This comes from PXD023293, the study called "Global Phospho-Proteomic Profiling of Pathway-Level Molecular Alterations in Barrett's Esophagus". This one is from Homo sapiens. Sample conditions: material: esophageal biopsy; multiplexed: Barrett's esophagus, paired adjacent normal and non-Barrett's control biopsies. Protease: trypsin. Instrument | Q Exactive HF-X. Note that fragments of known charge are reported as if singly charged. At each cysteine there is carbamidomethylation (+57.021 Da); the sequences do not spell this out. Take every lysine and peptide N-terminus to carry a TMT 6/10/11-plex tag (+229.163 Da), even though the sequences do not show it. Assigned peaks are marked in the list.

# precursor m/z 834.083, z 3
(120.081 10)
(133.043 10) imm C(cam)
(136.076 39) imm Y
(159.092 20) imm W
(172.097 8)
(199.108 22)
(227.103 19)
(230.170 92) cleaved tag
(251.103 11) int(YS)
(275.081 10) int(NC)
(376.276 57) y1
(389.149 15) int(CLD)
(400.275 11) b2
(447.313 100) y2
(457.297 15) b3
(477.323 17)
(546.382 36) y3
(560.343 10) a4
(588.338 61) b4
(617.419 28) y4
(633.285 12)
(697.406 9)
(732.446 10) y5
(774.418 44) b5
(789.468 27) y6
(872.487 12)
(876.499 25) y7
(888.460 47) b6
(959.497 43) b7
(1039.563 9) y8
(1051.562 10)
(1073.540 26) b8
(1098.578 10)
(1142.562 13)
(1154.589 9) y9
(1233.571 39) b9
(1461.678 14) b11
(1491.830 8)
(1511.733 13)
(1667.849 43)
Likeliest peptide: GIGMWNANCLDYSGDAVAK, 99%
Modified residues: only the fixed ones
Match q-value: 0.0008
Protein: Di-N-acetylchitobiase (CTBS, Q01459)
Stretches of unproven order: G1-I2